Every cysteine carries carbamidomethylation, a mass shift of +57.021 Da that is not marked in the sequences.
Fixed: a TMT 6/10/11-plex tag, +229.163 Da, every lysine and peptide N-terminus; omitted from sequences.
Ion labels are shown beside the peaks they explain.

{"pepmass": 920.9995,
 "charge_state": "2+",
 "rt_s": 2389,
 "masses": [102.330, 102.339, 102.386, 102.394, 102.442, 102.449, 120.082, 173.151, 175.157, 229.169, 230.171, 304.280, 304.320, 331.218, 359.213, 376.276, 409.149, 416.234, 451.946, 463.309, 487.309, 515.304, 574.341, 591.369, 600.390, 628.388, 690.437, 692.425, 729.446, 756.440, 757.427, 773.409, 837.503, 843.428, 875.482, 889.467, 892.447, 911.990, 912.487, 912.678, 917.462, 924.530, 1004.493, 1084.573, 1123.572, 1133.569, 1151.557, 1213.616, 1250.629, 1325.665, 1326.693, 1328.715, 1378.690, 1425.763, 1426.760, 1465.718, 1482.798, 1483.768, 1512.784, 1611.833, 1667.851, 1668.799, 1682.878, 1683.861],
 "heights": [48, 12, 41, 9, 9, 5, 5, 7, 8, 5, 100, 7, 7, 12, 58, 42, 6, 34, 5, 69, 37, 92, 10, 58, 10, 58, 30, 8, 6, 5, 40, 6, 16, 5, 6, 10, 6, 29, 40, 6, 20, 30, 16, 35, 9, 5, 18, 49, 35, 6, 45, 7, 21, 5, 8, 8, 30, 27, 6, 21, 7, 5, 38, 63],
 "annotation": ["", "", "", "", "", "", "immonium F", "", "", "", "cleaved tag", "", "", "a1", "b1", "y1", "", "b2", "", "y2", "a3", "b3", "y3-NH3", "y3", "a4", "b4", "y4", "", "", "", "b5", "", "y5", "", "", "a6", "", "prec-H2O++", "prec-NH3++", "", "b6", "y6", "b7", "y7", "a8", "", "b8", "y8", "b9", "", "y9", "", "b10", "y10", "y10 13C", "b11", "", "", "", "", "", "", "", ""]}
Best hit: EGVIECSFVQSK (firm)
Mods: only the fixed ones | Theoretical neutral mass: 1839.9806 Da | Mass error: +2.1 ppm | Bond coverage: 11 of 11 | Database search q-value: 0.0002 | Neutral mass: 1839.984 Da

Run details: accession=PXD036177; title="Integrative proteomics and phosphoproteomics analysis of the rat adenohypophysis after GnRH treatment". Taxon: Rattus norvegicus. Sample details: material: adenohypophysis; multiplexed conditions: negative control and GnRH (gonadorelin) treated. The proteins underwent trypsin digestion. Fragment spectra were generated by HCD and measured on Q Exactive HF.